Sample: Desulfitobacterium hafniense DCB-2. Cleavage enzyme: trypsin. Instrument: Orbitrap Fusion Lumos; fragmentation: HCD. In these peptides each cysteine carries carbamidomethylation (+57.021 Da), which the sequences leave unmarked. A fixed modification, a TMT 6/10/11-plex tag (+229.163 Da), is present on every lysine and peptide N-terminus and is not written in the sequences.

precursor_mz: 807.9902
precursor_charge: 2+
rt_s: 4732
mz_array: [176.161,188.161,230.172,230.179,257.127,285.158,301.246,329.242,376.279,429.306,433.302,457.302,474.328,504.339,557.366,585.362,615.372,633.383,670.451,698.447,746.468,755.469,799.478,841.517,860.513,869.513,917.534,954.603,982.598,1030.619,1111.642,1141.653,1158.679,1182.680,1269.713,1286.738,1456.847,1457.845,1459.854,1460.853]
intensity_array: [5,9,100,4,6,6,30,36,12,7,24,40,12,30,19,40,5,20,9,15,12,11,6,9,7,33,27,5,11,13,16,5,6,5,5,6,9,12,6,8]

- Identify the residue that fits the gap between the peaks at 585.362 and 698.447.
  The spacing of 113.085 matches leucine or isoleucine (L/I), whose residue mass is 113.084.

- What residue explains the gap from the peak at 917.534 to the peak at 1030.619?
  Gap 113.085: leucine or isoleucine (L/I), residue mass 113.084.

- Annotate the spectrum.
  - whole tag, 230.172
- b(3), 585.362
- b(2), 457.302
- b(1), 329.242
- b(6), 869.513
- a(1), 301.246
- y(3), 504.339
- y(7), 917.534
- y(2), 433.302
- y(4), 633.383
- a(3), 557.366
- b(8), 1111.642
- b(4), 698.447
- y(8), 1030.619
- y(1), 376.279
- y(5), 746.468
- b(5), 755.469
- b(7), 982.598
- a(4), 670.451
- a(6), 841.517
- a(2), 429.306
- y(6), 860.513
- y(10), 1286.738
- precursor-NH3++, 799.478
- y(9), 1158.679
- int QQ, 257.127
- int LGN, 285.158
- a(7), 954.603
- b(9), 1182.680
- y(10)-NH3, 1269.713
- y(4)-H2O, 615.372
- y(9)-NH3, 1141.653

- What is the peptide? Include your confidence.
  VQQLGNIEAGK [99%]

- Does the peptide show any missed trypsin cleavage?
  None.

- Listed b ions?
  b1, b2, b3, b4, b5, b6, b7, b8 and b9.

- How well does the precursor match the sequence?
  The m/z should be 807.9826 in theory, so the error is +9.4 ppm.